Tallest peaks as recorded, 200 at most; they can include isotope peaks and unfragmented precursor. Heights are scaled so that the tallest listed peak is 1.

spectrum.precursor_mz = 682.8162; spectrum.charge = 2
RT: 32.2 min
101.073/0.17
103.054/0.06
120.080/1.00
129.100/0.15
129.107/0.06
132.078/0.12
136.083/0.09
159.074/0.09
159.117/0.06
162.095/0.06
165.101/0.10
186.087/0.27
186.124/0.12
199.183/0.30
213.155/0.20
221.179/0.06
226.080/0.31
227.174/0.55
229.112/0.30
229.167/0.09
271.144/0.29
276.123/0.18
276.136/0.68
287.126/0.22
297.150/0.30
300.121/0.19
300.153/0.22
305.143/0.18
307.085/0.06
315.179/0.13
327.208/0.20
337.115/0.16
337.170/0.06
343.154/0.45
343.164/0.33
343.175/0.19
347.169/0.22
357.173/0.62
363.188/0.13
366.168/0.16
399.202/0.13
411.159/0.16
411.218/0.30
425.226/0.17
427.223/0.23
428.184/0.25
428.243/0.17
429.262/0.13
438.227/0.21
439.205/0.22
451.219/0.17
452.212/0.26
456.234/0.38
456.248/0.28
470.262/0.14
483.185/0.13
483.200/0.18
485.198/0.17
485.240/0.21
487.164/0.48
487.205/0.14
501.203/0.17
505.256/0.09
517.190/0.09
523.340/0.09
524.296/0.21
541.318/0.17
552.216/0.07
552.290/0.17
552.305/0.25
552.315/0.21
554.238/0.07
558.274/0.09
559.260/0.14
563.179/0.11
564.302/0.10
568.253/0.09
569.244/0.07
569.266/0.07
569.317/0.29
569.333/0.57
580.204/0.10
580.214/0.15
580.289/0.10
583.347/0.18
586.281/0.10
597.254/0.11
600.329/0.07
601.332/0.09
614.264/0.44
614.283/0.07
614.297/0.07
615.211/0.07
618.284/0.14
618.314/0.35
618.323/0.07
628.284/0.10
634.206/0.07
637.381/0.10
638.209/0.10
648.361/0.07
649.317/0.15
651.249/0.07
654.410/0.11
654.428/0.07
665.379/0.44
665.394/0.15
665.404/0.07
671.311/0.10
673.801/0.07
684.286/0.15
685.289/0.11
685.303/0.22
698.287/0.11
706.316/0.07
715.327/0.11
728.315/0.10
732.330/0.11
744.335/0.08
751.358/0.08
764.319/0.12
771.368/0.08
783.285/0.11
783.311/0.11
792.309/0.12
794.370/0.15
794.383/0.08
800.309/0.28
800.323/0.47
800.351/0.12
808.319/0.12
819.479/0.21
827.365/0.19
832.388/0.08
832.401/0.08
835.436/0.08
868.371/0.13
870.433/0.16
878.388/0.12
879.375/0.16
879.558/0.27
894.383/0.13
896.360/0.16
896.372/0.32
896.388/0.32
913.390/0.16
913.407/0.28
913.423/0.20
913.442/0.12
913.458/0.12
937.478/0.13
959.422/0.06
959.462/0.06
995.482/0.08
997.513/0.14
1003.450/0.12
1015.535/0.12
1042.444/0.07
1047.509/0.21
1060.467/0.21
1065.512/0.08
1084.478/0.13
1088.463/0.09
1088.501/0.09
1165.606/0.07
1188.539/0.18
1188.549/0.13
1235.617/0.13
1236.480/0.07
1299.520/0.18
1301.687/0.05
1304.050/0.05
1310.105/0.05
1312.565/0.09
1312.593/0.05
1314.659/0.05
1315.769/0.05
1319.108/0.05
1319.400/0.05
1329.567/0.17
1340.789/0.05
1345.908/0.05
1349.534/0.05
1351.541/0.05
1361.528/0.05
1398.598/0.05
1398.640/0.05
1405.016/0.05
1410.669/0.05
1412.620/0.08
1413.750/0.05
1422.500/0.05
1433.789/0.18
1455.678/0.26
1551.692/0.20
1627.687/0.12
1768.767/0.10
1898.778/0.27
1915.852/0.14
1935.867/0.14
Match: NANQWADIFQAS (confidence 99%)
Mods: none
Molecular formula: C60H85N17O20
Source protein: Plasma alpha-L-fucosidase (FUCA2, Q9BTY2)
Protein positions: 113-124
Measured neutral mass: 1363.618 Da
Order taken from the database: N1-A2, A11-S12
Peaks accounted for: y3 (305.143), y4 (452.212), y7 (751.358), y9 (1065.512), b2 (186.087), b4 (428.184), b5 (614.264), b6 (685.303), b7 (800.323), b8 (913.423), b9 (1060.467), b10 (1188.539), y2-H2O (159.074), b4-NH3 (411.159), b7-NH3 (783.311), b8-NH3 (896.388), prec-H2O(2+) (673.801), immonium F (120.080)

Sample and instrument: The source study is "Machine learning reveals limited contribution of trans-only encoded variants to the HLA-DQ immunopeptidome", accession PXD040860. Source organism: Homo sapiens. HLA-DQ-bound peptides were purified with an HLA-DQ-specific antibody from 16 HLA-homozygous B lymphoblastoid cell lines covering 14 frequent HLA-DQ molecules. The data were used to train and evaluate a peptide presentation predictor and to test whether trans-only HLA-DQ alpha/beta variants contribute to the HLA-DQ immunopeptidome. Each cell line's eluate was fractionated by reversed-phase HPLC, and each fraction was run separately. The sample: run type: fraction series; strain: IHW09061; material: HLA-homozygous B lymphoblastoid cells; medium: RPMI with 15% fetal bovine serum and sodium pyruvate; extract: HLA-DQ-bound peptides (SPVL3 antibody affinity eluate); fraction: RP-HPLC fraction 24. The experiment did not involve protease digestion of the sample. The mass spectrometer used for acquisition was TripleTOF 5600.